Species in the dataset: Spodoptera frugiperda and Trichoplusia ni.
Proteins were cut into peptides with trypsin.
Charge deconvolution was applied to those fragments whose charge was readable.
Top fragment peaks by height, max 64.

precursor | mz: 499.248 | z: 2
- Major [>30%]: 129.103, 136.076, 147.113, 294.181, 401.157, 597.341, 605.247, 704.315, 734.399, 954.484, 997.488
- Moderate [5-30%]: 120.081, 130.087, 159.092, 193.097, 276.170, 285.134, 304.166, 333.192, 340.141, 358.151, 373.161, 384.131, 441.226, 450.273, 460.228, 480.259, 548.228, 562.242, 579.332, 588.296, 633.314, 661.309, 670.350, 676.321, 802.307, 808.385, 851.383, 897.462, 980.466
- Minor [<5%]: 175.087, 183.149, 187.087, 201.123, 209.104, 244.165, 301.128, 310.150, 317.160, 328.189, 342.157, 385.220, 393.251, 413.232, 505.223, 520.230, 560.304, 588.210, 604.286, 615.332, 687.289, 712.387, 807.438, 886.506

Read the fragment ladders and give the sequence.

Precursor (2+) at m/z 499.248: neutral mass 996.481 Da.

y series read C-terminus first; origin at water plus a proton (19.018):
y1 147.113: +128.095 = K
y2 294.181: +147.068 = F
y3 393.251: +99.070 = V
y4 450.273: +57.022 = G
y5 597.341: +147.068 = F
y6 734.399: +137.058 = H
y7 897.462: +163.063 = Y
Last y -> MH+ (whole peptide): 100.03 = G with the terminal +43.01

The b series is read from the N-terminus and starts from a proton (1.007):
b ion 401.157: +400.150 = an open gap
b ion 548.228: +147.071 = F
b ion 605.247: +57.019 = G
b ion 704.315: +99.068 = V
b ion 851.383: +147.068 = F
Going from the last b ion to the whole peptide (MH+ minus water): 128.10 = K

[+43.0058]-GYHFGVFK, calculated mass 996.482 Da, is the peptide that was matched.

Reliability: 90%
Explained peaks:
- y6, 734.399
- y5, 597.341
- b5, 605.247
- p, 997.488
- y1, 147.113
- b6, 704.315
- y2, 294.181
- y1-H2O, 129.103
- Y immonium, 136.076
- b3, 401.157
- F immonium, 120.081
- y1-NH3, 130.087
- y4, 450.273
- a6, 676.321
- HFGV internal, 441.226
- y7, 897.462
- b4, 548.228
- a3, 373.161
- FGV internal, 304.166
- HF internal, 285.134
- y2-H2O, 276.170
- b7, 851.383
- YH internal, 301.128
- HFG internal, 342.157
- YHFG internal, 505.223
- y3, 393.251
- a4, 520.230